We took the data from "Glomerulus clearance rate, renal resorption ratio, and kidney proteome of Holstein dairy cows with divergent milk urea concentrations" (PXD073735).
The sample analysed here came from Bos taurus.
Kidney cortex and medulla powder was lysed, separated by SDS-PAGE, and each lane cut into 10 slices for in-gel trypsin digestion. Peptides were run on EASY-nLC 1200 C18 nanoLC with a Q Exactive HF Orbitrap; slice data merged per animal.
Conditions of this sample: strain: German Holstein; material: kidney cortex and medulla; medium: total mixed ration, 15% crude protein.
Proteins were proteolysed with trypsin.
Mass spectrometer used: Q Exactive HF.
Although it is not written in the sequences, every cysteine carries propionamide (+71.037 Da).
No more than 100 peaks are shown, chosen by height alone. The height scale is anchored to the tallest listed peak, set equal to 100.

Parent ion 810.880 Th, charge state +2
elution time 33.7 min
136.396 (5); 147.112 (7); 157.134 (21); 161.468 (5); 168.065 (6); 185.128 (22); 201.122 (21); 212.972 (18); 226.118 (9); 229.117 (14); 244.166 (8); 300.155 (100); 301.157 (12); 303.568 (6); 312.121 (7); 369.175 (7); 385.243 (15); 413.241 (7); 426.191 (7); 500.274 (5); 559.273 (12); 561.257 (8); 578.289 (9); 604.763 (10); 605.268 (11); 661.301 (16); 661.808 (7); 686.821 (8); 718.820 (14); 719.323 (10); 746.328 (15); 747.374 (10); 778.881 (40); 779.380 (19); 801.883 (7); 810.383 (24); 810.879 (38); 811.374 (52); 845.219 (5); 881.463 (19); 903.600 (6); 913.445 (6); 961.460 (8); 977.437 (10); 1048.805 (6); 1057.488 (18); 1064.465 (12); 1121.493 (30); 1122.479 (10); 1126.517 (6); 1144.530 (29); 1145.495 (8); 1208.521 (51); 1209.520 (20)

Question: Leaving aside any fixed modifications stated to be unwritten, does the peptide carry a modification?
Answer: Yes, namely oxidation on M11.

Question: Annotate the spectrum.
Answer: 147.11 [y1+] | 157.13 [a2+] | 185.13 [b2+] | 201.12 [int(IS)] | 229.12 [int(LD)] | 244.17 [y2+] | 300.16 [b3+] | 301.16 [b3+ M+1] | 385.24 [a4+] | 413.24 [b4+] | 500.27 [b5+] | 561.26 [y10++] | 604.76 [y11++] | 605.27 [y11++ M+1] | 661.30 [y12++] | 661.81 [y12++ M+1] | 686.82 [y13-CH4SO++] | 718.82 [y13++] | 719.32 [y13++ M+1] | 747.37 [y6+] | 778.88 [prec-CH4SO++] | 779.38 [prec-CH4SO++ M+1] | 801.88 [prec-H2O++] | 810.88 [prec++] | 811.37 [prec++ M+1] | 977.44 [y8+] | 1057.49 [y10-CH4SO+] | 1064.47 [y9+] | 1121.49 [y10+] | 1144.53 [y11-CH4SO+] | 1208.52 [y11+] | 1209.52 [y11+ M+1]

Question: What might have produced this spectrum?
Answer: ALDISGSDDEM[Oxidation]ARPK 99%

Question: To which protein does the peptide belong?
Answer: Acylamino-acid-releasing enzyme (APEH, P80227), residues 179 to 193.

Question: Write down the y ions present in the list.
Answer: y1, y2, y6, y8, y9, y10, y11, y12 and y13.